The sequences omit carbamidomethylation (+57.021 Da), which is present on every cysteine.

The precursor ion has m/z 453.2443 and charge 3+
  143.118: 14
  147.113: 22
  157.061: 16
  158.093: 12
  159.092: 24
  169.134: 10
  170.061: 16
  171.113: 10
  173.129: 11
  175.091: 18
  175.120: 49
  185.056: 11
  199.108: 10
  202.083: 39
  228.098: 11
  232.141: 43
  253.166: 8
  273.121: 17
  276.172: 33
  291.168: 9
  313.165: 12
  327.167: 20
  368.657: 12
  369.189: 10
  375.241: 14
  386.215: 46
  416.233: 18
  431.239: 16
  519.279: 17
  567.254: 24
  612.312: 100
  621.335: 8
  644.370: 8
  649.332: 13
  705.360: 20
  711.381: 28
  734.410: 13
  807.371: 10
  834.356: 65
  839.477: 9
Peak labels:
175.120,y1
386.215,y3
612.312,y5
711.381,y6
839.477,y7
202.083,b2
273.121,b3
158.093,y1-17
369.189,y3-17
185.056,b2-17
375.241,VFK internal
Best match: SNAVFKVPEPNR, confident, 99%
Modified residues: none; Molecular formula: C60H96N18O18; Bond coverage: 7 of 11; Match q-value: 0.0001; Precursor neutral mass: 1356.711 Da; Residues whose order the peaks leave open: S1-N2, V4-F5, P8-E9, P10-N11

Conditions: organism=Bombyx mori. Conditions of this sample: material: whole animal; time: pupa, day 3 post-pupation; stage: pupa. The peptides come from proteins digested with trypsin. Mass spectrometer Orbitrap Exploris 480, fragmentation HCD.